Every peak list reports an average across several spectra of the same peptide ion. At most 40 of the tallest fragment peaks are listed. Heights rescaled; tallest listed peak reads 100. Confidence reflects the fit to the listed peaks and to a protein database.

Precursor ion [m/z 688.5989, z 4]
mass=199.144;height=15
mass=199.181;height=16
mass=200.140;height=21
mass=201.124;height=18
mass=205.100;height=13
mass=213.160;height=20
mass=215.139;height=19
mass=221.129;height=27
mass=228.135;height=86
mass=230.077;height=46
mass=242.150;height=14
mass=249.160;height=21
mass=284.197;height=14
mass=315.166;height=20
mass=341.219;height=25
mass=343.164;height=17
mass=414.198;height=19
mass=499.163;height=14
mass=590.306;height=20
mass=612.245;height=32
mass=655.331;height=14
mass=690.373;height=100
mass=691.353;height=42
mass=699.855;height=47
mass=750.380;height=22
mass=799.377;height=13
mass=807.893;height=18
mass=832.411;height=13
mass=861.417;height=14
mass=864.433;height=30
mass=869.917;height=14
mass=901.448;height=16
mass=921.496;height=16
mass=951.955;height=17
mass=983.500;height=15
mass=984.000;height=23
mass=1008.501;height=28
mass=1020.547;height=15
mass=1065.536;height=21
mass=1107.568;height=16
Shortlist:
#1 YEPHRIN(deam)IIDTPGHVDFTIEVER, 0.90
PTMs: deamidation on N7 | Chemical formula: C123H187N33O39 | Explained intensity: 18% | Residues whose order the peaks leave open: Y1-I8, P12-H14, D16-R23
What each peak is: y12++ (699.855), y15++ (864.433), y8+ (1008.501), y13++ (750.380), y14++ (807.893), y9+ (1107.568), y14-NH3++ (799.377)

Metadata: Biological source: Escherichia coli. MS/MS fragmentation: HCD.